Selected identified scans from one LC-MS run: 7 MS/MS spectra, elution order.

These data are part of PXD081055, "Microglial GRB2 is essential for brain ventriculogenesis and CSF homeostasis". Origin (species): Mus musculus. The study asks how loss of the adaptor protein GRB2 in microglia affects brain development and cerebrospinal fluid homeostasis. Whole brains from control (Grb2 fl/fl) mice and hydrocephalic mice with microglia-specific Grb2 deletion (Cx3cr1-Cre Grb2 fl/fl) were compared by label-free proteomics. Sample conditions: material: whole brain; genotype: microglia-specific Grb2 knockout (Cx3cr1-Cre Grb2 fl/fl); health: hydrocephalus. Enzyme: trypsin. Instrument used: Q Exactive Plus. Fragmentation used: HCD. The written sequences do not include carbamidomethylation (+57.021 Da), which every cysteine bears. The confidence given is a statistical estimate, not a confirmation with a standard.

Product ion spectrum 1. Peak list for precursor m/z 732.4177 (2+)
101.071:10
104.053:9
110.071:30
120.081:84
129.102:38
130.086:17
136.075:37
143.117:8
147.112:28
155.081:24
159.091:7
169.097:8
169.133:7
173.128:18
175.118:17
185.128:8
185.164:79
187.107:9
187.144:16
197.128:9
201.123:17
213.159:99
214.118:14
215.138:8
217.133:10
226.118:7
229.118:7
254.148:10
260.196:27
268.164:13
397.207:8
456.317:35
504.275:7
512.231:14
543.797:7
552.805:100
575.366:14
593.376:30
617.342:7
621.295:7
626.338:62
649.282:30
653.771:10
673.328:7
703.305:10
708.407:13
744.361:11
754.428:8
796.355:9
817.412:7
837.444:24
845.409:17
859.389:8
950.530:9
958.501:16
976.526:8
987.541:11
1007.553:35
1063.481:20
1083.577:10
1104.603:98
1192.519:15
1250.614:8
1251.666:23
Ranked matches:
* VLFPGIEDHPVLK, 0.99
Molecular formula: C70H110N16O18
Calculated mass: 1462.8184 Da
Matched intensity: 67%
From protein: Plexin-A1 (Plxna1, P70206)
Fragment ions:
101.071:10 (none)
104.053:9 (none)
110.071:30 (imm(H))
120.081:84 (imm(F))
129.102:38 (y1-H2O)
130.086:17 (y1-NH3)
136.075:37 (none)
143.117:8 (none)
147.112:28 (y1)
155.081:24 (internal-PG)
159.091:7 (none)
169.097:8 (none)
169.133:7 (internal-PV-CO)
173.128:18 (none)
175.118:17 (none)
185.128:8 (none)
185.164:79 (a2)
187.107:9 (none)
187.144:16 (none)
197.128:9 (internal-PV)
201.123:17 (none)
213.159:99 (b2)
214.118:14 (none)
215.138:8 (none)
217.133:10 (none)
226.118:7 (none)
229.118:7 (none)
254.148:10 (none)
260.196:27 (y2)
268.164:13 (internal-PGI)
397.207:8 (internal-PGIE)
456.317:35 (y4)
504.275:7 (y9(2+))
512.231:14 (internal-PGIED)
543.797:7 (y10-H2O(2+))
552.805:100 (y10(2+))
575.366:14 (none)
593.376:30 (y5)
617.342:7 (none)
621.295:7 (none)
626.338:62 (y11(2+))
649.282:30 (none)
653.771:10 (none)
673.328:7 (none)
703.305:10 (none)
708.407:13 (y6)
744.361:11 (none)
754.428:8 (none)
796.355:9 (none)
817.412:7 (none)
837.444:24 (y7)
845.409:17 (none)
859.389:8 (none)
950.530:9 (y8)
958.501:16 (none)
976.526:8 (none)
987.541:11 (none)
1007.553:35 (y9)
1063.481:20 (none)
1083.577:10 (none)
1104.603:98 (y10)
1192.519:15 (none)
1250.614:8 (none)
1251.666:23 (y11)

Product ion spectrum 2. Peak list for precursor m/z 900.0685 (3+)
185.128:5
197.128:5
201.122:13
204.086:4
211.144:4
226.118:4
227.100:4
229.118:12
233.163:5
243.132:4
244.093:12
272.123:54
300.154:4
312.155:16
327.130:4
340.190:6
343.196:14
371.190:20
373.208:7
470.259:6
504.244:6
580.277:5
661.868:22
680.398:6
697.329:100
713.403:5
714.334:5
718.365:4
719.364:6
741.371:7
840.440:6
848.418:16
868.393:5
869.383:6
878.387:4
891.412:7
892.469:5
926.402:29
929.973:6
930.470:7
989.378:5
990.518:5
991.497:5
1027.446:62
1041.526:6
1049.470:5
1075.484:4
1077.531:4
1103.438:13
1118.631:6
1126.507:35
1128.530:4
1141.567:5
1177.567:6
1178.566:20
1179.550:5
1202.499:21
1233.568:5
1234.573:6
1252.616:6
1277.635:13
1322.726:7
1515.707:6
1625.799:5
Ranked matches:
* AAEVPSSVVEDCDNVVTGGDPFYDR, 0.90
Molecular formula: C114H172N30O44S
Calculated mass: 2697.1864 Da
Matched intensity: 53%
From protein: Kinesin-like protein KIF1A (Kif1a, P33173)
Fragment ions:
185.128:5 (none)
197.128:5 (internal-VP)
201.122:13 (internal-VT)
204.086:4 (none)
211.144:4 (none)
226.118:4 (none)
227.100:4 (none)
229.118:12 (internal-EV)
233.163:5 (none)
243.132:4 (none)
244.093:12 (none)
272.123:54 (b3)
300.154:4 (internal-AEV)
312.155:16 (none)
327.130:4 (internal-GGDP)
340.190:6 (none)
343.196:14 (a4)
371.190:20 (b4)
373.208:7 (internal-SSVV)
470.259:6 (internal-PSSVV)
504.244:6 (none)
580.277:5 (none)
661.868:22 (none)
680.398:6 (none)
697.329:100 (y5)
713.403:5 (none)
714.334:5 (none)
718.365:4 (none)
719.364:6 (none)
741.371:7 (b8)
840.440:6 (b9)
848.418:16 (none)
868.393:5 (none)
869.383:6 (y7)
878.387:4 (none)
891.412:7 (none)
892.469:5 (none)
926.402:29 (y8)
929.973:6 (none)
930.470:7 (none)
989.378:5 (none)
990.518:5 (none)
991.497:5 (none)
1027.446:62 (y9)
1041.526:6 (none)
1049.470:5 (none)
1075.484:4 (none)
1077.531:4 (none)
1103.438:13 (none)
1118.631:6 (none)
1126.507:35 (y10)
1128.530:4 (none)
1141.567:5 (none)
1177.567:6 (none)
1178.566:20 (none)
1179.550:5 (none)
1202.499:21 (none)
1233.568:5 (none)
1234.573:6 (none)
1252.616:6 (none)
1277.635:13 (none)
1322.726:7 (none)
1515.707:6 (none)
1625.799:5 (none)

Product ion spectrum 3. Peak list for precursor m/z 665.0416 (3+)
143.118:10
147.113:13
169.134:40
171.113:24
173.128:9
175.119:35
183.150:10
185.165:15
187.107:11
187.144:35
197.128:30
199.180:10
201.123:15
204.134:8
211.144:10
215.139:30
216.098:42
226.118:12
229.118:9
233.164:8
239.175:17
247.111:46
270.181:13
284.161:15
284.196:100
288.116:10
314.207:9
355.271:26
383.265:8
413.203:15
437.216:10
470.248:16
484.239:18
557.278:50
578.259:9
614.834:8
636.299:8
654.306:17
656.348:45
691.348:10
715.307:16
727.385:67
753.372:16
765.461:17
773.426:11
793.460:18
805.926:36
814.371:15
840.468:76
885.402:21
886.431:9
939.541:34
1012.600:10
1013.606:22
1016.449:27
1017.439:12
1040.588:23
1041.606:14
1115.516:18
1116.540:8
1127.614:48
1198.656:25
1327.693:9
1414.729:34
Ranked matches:
* LGLVPVSEASTVIAVSSAHR, 0.99
Molecular formula: C87H149N25O28
Calculated mass: 1992.1004 Da
Matched intensity: 60%
From protein: Molybdopterin synthase catalytic subunit (Mocs2, Q9Z223)
Fragment ions:
143.118:10 (a2)
147.113:13 (none)
169.134:40 (internal-VP-CO)
171.113:24 (b2)
173.128:9 (internal-TV-CO)
175.119:35 (y1)
183.150:10 (none)
185.165:15 (none)
187.107:11 (internal-VS)
187.144:35 (none)
197.128:30 (internal-VP)
199.180:10 (none)
201.123:15 (internal-TV)
204.134:8 (none)
211.144:10 (none)
215.139:30 (none)
216.098:42 (none)
226.118:12 (none)
229.118:9 (none)
233.164:8 (none)
239.175:17 (none)
247.111:46 (none)
270.181:13 (internal-GLV)
284.161:15 (internal-PVS)
284.196:100 (b3)
288.116:10 (internal-SEA)
314.207:9 (internal-TVI)
355.271:26 (a4)
383.265:8 (b4)
413.203:15 (internal-PVSE)
437.216:10 (none)
470.248:16 (y4)
484.239:18 (internal-PVSEA)
557.278:50 (y5)
578.259:9 (none)
614.834:8 (none)
636.299:8 (none)
654.306:17 (none)
656.348:45 (y6)
691.348:10 (none)
715.307:16 (none)
727.385:67 (y7)
753.372:16 (none)
765.461:17 (none)
773.426:11 (none)
793.460:18 (none)
805.926:36 (y16(2+))
814.371:15 (none)
840.468:76 (y8)
885.402:21 (none)
886.431:9 (none)
939.541:34 (y9)
1012.600:10 (none)
1013.606:22 (none)
1016.449:27 (none)
1017.439:12 (none)
1040.588:23 (y10)
1041.606:14 (none)
1115.516:18 (none)
1116.540:8 (none)
1127.614:48 (y11)
1198.656:25 (y12)
1327.693:9 (y13)
1414.729:34 (y14)

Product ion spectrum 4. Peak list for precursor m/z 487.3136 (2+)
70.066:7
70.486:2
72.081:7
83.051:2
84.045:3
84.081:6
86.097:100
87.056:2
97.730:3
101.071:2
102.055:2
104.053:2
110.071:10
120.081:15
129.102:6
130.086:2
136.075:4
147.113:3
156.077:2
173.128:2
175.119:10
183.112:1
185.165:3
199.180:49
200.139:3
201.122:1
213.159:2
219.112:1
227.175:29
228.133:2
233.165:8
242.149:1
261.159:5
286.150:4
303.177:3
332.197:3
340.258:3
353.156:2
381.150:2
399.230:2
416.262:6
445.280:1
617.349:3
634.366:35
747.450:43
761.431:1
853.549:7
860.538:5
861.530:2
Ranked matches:
* LLLFAIQR, 0.99
Molecular formula: C47H80N12O10
Calculated mass: 972.6120 Da
Matched intensity: 78%
From protein: Vacuolar protein sorting-associated protein 53 homolog (Vps53, Q8CCB4)
Fragment ions:
70.066:7 (none)
70.486:2 (none)
72.081:7 (none)
83.051:2 (none)
84.045:3 (imm(Q-NH3))
84.081:6 (none)
86.097:100 (imm(L/I))
87.056:2 (none)
97.730:3 (none)
101.071:2 (imm(Q))
102.055:2 (none)
104.053:2 (none)
110.071:10 (none)
120.081:15 (imm(F))
129.102:6 (none)
130.086:2 (none)
136.075:4 (none)
147.113:3 (none)
156.077:2 (none)
173.128:2 (none)
175.119:10 (y1)
183.112:1 (none)
185.165:3 (none)
199.180:49 (a2)
200.139:3 (none)
201.122:1 (none)
213.159:2 (none)
219.112:1 (internal-FA)
227.175:29 (b2)
228.133:2 (none)
233.165:8 (internal-LF-CO)
242.149:1 (internal-IQ)
261.159:5 (internal-LF)
286.150:4 (y2-NH3)
303.177:3 (y2)
332.197:3 (internal-LFA)
340.258:3 (b3)
353.156:2 (none)
381.150:2 (none)
399.230:2 (y3-NH3)
416.262:6 (y3)
445.280:1 (internal-LLFA)
617.349:3 (none)
634.366:35 (y5)
747.450:43 (y6)
761.431:1 (none)
853.549:7 (none)
860.538:5 (y7)
861.530:2 (none)

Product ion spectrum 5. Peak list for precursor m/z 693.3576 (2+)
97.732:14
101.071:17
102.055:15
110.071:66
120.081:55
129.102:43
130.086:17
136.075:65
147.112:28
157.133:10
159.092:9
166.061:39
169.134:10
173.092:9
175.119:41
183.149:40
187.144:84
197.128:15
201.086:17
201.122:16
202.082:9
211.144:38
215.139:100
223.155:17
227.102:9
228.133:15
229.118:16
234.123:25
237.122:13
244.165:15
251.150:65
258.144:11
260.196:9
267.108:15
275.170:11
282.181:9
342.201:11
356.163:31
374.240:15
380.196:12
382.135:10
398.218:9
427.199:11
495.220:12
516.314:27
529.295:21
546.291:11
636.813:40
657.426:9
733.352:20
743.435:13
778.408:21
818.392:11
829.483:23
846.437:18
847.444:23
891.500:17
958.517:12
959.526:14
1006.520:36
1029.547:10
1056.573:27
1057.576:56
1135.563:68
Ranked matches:
* IHEDIFDIIDR, 0.99
Molecular formula: C62H96N16O20
Calculated mass: 1384.6987 Da
Matched intensity: 33%
Fragment ions:
97.732:14 (none)
101.071:17 (none)
102.055:15 (imm(E))
110.071:66 (imm(H))
120.081:55 (imm(F))
129.102:43 (none)
130.086:17 (none)
136.075:65 (none)
147.112:28 (none)
157.133:10 (none)
159.092:9 (none)
166.061:39 (none)
169.134:10 (none)
173.092:9 (none)
175.119:41 (y1)
183.149:40 (none)
187.144:84 (none)
197.128:15 (none)
201.086:17 (none)
201.122:16 (none)
202.082:9 (none)
211.144:38 (none)
215.139:100 (none)
223.155:17 (a2)
227.102:9 (none)
228.133:15 (none)
229.118:16 (none)
234.123:25 (none)
237.122:13 (none)
244.165:15 (none)
251.150:65 (b2)
258.144:11 (none)
260.196:9 (none)
267.108:15 (none)
275.170:11 (none)
282.181:9 (none)
342.201:11 (internal-DII)
356.163:31 (none)
374.240:15 (none)
380.196:12 (b3)
382.135:10 (internal-HED)
398.218:9 (none)
427.199:11 (none)
495.220:12 (b4)
516.314:27 (y4)
529.295:21 (none)
546.291:11 (none)
636.813:40 (y10(2+))
657.426:9 (none)
733.352:20 (none)
743.435:13 (none)
778.408:21 (y6)
818.392:11 (none)
829.483:23 (none)
846.437:18 (none)
847.444:23 (none)
891.500:17 (y7)
958.517:12 (none)
959.526:14 (none)
1006.520:36 (y8)
1029.547:10 (none)
1056.573:27 (none)
1057.576:56 (none)
1135.563:68 (y9)

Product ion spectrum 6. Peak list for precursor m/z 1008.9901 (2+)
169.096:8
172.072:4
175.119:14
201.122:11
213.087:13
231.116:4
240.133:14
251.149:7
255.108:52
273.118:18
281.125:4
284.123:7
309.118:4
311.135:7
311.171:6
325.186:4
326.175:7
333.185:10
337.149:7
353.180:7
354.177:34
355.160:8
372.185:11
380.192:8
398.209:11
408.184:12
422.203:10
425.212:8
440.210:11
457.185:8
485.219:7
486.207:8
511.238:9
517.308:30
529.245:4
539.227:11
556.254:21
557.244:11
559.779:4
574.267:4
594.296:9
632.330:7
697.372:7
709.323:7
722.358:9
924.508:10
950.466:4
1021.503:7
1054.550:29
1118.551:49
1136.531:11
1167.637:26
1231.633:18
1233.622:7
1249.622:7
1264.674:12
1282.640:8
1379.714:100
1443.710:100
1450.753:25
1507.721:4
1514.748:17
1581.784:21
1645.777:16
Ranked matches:
* NGTVMAPDLPEM(+15.99)LDLAGTR, 0.99
Molecular formula: C84H141N23O30S2
Calculated mass: 2015.9656 Da
Matched intensity: 74%
From protein: Microtubule-associated protein 2 (Map2, P20357)
Fragment ions:
169.096:8 (internal-AP)
172.072:4 (b2)
175.119:14 (y1)
201.122:11 (internal-TV)
213.087:13 (internal-PD)
231.116:4 (internal-VM)
240.133:14 (none)
251.149:7 (none)
255.108:52 (b3-H2O)
273.118:18 (b3)
281.125:4 (none)
284.123:7 (internal-APD)
309.118:4 (none)
311.135:7 (none)
311.171:6 (none)
325.186:4 (none)
326.175:7 (none)
333.185:10 (y3)
337.149:7 (none)
353.180:7 (none)
354.177:34 (b4-H2O)
355.160:8 (b4-NH3)
372.185:11 (b4)
380.192:8 (none)
398.209:11 (none)
408.184:12 (none)
422.203:10 (none)
425.212:8 (none)
440.210:11 (none)
457.185:8 (none)
485.219:7 (b5-H2O)
486.207:8 (b5-NH3)
511.238:9 (none)
517.308:30 (y5)
529.245:4 (none)
539.227:11 (none)
556.254:21 (b6-H2O)
557.244:11 (b6-NH3)
559.779:4 (y10(2+))
574.267:4 (b6)
594.296:9 (none)
632.330:7 (y6)
697.372:7 (none)
709.323:7 (none)
722.358:9 (y13(2+))
924.508:10 (none)
950.466:4 (none)
1021.503:7 (y9)
1054.550:29 (y10-CH4SO)
1118.551:49 (y10)
1136.531:11 (none)
1167.637:26 (y11-CH4SO)
1231.633:18 (y11)
1233.622:7 (none)
1249.622:7 (none)
1264.674:12 (none)
1282.640:8 (none)
1379.714:100 (y13-CH4SO)
1443.710:100 (y13)
1450.753:25 (y14-CH4SO)
1507.721:4 (none)
1514.748:17 (y14)
1581.784:21 (y15-CH4SO)
1645.777:16 (y15)

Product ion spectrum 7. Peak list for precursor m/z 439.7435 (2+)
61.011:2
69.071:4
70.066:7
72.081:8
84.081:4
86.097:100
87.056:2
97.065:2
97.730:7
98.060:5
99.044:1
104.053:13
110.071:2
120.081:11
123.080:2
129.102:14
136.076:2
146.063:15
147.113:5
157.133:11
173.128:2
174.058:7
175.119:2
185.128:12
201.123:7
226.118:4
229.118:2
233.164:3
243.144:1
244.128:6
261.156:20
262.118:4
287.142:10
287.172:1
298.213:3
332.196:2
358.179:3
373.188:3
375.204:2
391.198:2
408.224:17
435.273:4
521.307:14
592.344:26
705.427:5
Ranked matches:
* (+42.01)-MIALFNK, 0.99
Molecular formula: C41H67N9O10S
Calculated mass: 877.4732 Da
Matched intensity: 81%
From protein: ADP-ribosylation factor-like protein 8A (Arl8a, Q8VEH3)
Fragment ions:
61.011:2 (none)
69.071:4 (none)
70.066:7 (none)
72.081:8 (none)
84.081:4 (imm(K-NH3))
86.097:100 (imm(L/I))
87.056:2 (imm(N))
97.065:2 (none)
97.730:7 (none)
98.060:5 (none)
99.044:1 (none)
104.053:13 (imm(M))
110.071:2 (none)
120.081:11 (imm(F))
123.080:2 (none)
129.102:14 (y1-H2O)
136.076:2 (none)
146.063:15 (a1)
147.113:5 (y1)
157.133:11 (internal-IA-CO)
173.128:2 (none)
174.058:7 (b1)
175.119:2 (none)
185.128:12 (internal-IA)
201.123:7 (none)
226.118:4 (none)
229.118:2 (none)
233.164:3 (none)
243.144:1 (y2-H2O)
244.128:6 (y2-NH3)
261.156:20 (y2)
262.118:4 (internal-FN)
287.142:10 (b2)
287.172:1 (none)
298.213:3 (internal-IAL)
332.196:2 (internal-ALF)
358.179:3 (b3)
373.188:3 (none)
375.204:2 (internal-LFN)
391.198:2 (y3-NH3)
408.224:17 (y3)
435.273:4 (none)
521.307:14 (y4)
592.344:26 (y5)
705.427:5 (y6)